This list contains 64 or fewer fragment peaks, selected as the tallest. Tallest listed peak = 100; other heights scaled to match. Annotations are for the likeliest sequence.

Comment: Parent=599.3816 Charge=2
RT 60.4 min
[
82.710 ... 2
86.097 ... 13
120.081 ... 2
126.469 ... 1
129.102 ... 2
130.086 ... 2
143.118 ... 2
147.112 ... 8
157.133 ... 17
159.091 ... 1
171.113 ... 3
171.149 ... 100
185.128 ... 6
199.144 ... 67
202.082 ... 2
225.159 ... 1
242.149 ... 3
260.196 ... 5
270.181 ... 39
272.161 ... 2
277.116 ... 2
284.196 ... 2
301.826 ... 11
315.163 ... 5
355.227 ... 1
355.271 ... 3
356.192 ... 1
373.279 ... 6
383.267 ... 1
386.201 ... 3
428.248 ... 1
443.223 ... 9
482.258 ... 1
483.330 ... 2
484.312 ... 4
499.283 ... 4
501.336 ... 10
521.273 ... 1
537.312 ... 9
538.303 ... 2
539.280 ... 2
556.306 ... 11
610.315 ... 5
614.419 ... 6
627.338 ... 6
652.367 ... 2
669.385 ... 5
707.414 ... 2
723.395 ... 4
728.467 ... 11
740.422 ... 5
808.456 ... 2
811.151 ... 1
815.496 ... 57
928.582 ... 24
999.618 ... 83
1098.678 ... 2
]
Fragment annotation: imm(L/I) at 86.097, y1-H2O at 129.102, y1-NH3 at 130.086, VA-CO internal at 143.118, y1 at 147.112, AI-CO internal at 157.133, VA internal at 171.113, a2 at 171.149, AI internal at 185.128, b2 at 199.144, SN internal at 202.082, IQ internal at 242.149, y2 at 260.196, b3 at 270.181, AIS internal at 272.161, VAI internal at 284.196, ISN internal at 315.163, y3-H2O at 355.271, NIQ internal at 356.192, y3 at 373.279, b4 at 383.267, AISN internal at 386.201, ISNI internal at 428.248, SNIQ internal at 443.223, y4-H2O at 483.330, y4-NH3 at 484.312, y4 at 501.336, y5 at 614.419, y6 at 728.467, b8-NH3 at 808.456, y7 at 815.496, y8 at 928.582, y9 at 999.618, y10 at 1098.678
Interpretation: VVAISNIQILK
Match confidence: 0.99
PTMs: none; Formula: C55H100N14O15; Precursor mass error: -0.5 ppm; Bond coverage: 10 of 10; Neutral mass: 1196.749 Da; Order taken from the database: none

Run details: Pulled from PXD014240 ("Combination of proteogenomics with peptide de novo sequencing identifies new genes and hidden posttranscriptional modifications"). Sample origin: Sordaria macrospora. Digestion of the proteins employed trypsin.